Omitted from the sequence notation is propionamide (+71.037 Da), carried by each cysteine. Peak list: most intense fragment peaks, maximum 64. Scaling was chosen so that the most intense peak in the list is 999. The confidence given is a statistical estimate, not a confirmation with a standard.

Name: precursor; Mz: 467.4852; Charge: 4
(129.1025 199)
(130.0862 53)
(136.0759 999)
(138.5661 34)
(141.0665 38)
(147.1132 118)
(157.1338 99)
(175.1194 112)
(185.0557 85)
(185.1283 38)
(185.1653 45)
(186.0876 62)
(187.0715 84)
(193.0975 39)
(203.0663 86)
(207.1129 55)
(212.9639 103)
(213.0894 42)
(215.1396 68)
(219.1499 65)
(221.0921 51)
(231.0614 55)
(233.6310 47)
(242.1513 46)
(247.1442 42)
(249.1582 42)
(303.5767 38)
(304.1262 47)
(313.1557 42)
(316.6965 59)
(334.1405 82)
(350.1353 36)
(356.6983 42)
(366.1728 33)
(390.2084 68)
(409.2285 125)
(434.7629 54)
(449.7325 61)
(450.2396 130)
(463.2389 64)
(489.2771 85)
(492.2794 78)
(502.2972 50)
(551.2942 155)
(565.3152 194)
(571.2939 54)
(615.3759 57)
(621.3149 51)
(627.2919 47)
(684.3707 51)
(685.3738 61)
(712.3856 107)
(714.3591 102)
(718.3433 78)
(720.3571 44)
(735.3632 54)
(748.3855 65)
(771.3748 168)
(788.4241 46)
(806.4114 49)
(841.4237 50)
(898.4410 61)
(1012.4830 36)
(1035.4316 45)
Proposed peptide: KVTYENAYGEFVGPHR
Match confidence: 99%
Elemental formula: C85H123N23O25 | Theoretical neutral mass: 1865.9060 Da | Intensity explained: 41% | Bonds covered: 11 of 15 | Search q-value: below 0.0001 | Neutral mass: 1865.912 Da | Residues whose order the peaks leave open: K1-Y4, P14-H15
Explained peaks:
(129.1025 199) (?)
(130.0862 53) (?)
(136.0759 999) (immonium Y)
(138.5661 34) (?)
(141.0665 38) (?)
(147.1132 118) (?)
(157.1338 99) (?)
(175.1194 112) (y1)
(185.0557 85) (?)
(185.1283 38) (?)
(185.1653 45) (?)
(186.0876 62) (?)
(187.0715 84) (?)
(193.0975 39) (?)
(203.0663 86) (?)
(207.1129 55) (?)
(212.9639 103) (?)
(213.0894 42) (?)
(215.1396 68) (?)
(219.1499 65) (?)
(221.0921 51) (?)
(231.0614 55) (?)
(233.6310 47) (y4++)
(242.1513 46) (?)
(247.1442 42) (?)
(249.1582 42) (?)
(303.5767 38) (?)
(304.1262 47) (?)
(313.1557 42) (?)
(316.6965 59) (?)
(334.1405 82) (int GEF)
(350.1353 36) (int YGE)
(356.6983 42) (y6++)
(366.1728 33) (?)
(390.2084 68) (?)
(409.2285 125) (y3)
(434.7629 54) (?)
(449.7325 61) (y8++)
(450.2396 130) (?)
(463.2389 64) (?)
(489.2771 85) (?)
(492.2794 78) (b4)
(502.2972 50) (?)
(551.2942 155) (?)
(565.3152 194) (y5)
(571.2939 54) (?)
(615.3759 57) (?)
(621.3149 51) (b5)
(627.2919 47) (?)
(684.3707 51) (?)
(685.3738 61) (?)
(712.3856 107) (y6)
(714.3591 102) (?)
(718.3433 78) (b6-NH3)
(720.3571 44) (?)
(735.3632 54) (b6)
(748.3855 65) (?)
(771.3748 168) (?)
(788.4241 46) (?)
(806.4114 49) (b7)
(841.4237 50) (y7)
(898.4410 61) (y8)
(1012.4830 36) (?)
(1035.4316 45) (?)

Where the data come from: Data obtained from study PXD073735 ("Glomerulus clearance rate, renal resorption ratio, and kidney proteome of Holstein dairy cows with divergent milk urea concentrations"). The sample under study is from Bos taurus. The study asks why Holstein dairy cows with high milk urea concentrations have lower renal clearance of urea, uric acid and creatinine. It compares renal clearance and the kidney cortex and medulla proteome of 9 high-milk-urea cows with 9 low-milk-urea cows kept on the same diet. Experimental condition: strain: German Holstein; material: kidney cortex and medulla; medium: total mixed ration, 15% crude protein. Proteins were cut into peptides with trypsin. Data were collected on Q Exactive HF.